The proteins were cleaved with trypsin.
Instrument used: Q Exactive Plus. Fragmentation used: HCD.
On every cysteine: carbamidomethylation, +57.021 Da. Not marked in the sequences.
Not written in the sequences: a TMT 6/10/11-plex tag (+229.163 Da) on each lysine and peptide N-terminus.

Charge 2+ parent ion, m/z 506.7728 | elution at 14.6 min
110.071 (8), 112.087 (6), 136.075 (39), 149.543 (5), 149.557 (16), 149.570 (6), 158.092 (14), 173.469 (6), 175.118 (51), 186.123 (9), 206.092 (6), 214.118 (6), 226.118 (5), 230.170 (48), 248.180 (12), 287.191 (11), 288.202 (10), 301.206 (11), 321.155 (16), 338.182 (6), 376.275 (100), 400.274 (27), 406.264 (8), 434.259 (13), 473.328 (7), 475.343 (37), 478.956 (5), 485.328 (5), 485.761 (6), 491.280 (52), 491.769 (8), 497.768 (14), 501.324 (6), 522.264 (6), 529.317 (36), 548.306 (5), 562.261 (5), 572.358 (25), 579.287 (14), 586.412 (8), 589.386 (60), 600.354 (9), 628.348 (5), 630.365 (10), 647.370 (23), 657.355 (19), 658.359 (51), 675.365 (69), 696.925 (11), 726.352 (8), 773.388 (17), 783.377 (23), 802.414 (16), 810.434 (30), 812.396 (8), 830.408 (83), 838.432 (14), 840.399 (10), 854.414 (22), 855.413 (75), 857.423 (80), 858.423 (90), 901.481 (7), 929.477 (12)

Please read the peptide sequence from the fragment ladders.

Given a precursor m/z of 506.7728 and a charge of 2+, the neutral mass equals 1011.531 Da.

y ladder from the C-terminus, baseline water + proton = 19.018:
y1 175.118: +156.100 = R
y2 338.182: +163.064 = Y
y4 522.264: +184.082 = perhaps P + S (order unknown)
y5 579.287: +57.023 = G
y6 726.352: +147.065 = F
Interval from the last y ion to the full peptide (MH+): 286.19 = G with the terminal +229.16

Series: b; read from: N-terminus; start: a proton (1.007):
b1 287.191: +286.184 = G with the terminal +229.16
b2 434.259: +147.068 = F
b3 491.280: +57.021 = G
b5 675.365: +184.085 = perhaps P + S (order unknown)
b6 838.432: +163.067 = Y
What remains between the final b ion and the whole peptide (MH+, less water)? 156.10 = R

Result: GFG<gap 184.085>YR, incomplete where a mass is shown.

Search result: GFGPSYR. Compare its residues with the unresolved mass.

184.085 Da is PS, whose residues add up to 184.085.
The peptide's calculated mass is 1011.534 Da.

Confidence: 99%
Assigned peaks:
  112.087 R-NH3 immonium
  136.075 Y immonium
  158.092 y1-NH3
  175.118 y1
  230.170 intact tag
  287.191 b1
  321.155 y2-NH3
  338.182 y2
  406.264 a2
  434.259 b2
  491.280 b3
  497.768 parent-H2O^2
  522.264 y4
  562.261 y5-NH3
  579.287 y5
  647.370 a5
  657.355 b5-H2O
  675.365 b5
  726.352 y6
  810.434 a6
  838.432 b6